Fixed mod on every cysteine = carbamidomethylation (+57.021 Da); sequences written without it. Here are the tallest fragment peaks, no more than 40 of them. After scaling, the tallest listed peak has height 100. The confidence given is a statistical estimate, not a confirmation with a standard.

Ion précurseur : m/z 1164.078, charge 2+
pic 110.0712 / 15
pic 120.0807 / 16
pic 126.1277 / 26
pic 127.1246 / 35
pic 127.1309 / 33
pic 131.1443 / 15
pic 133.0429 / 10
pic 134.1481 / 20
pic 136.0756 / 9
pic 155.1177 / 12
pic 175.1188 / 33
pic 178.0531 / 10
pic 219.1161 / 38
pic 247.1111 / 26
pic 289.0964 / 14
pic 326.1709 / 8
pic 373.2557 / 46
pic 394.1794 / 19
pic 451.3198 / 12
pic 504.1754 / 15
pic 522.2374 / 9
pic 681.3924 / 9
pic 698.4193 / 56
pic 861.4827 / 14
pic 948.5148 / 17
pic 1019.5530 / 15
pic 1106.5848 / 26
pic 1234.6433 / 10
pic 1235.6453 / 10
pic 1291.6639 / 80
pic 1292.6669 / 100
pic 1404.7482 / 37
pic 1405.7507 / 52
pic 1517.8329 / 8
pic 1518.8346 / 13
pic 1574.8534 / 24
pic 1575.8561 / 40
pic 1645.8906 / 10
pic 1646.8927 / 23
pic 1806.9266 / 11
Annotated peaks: 120.0807 (immonium F), 133.0429 (immonium C(cam)), 136.0756 (immonium Y), 175.1188 (y1), 219.1161 (a2), 247.1111 (b2), 289.0964 (int. GAC), 326.1709 (int. PLD), 373.2557 (y3), 394.1794 (b3), 522.2374 (b5), 681.3924 (y6-NH3), 698.4193 (y6), 861.4827 (y7), 948.5148 (y8), 1019.5530 (y9), 1106.5848 (y10), 1234.6433 (y11), 1235.6453 (y11 isotope), 1291.6639 (y12), 1292.6669 (y12 isotope), 1404.7482 (y13), 1405.7507 (y13 isotope), 1517.8329 (y14), 1518.8346 (y14 isotope), 1574.8534 (y15), 1575.8561 (y15 isotope), 1645.8906 (y16)
Shortlist: {"M[Oxidation]VFGACAGLIGQSASYPLDVVR": "99%"}
Modifications: oxidation on M1; Bonds covered: 16 of 21; Source protein: Mitochondrial coenzyme A transporter SLC25A42 (Slc25a42, Q8R0Y8); Position in protein: 230-251; Organism: Mus musculus

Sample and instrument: Organisms in this study: Acyrthosiphon pisum and Mus musculus. The sample: material: tissue membrane protein fraction (pooled TMT mix of six tissues); tmt channels: kidney, heart, brain, liver, brown adipose tissue, white adipose tissue (2 replicates each), tissue mixture; extract: SDC-ACE enriched de-palmitoylated peptides; method: TMTpro labelling, high pH RP fractionation, Orbitrap Exploris 480, HCD; fraction: high pH fraction 03. For digestion, trypsin was used. The data were collected using HCD fragmentation.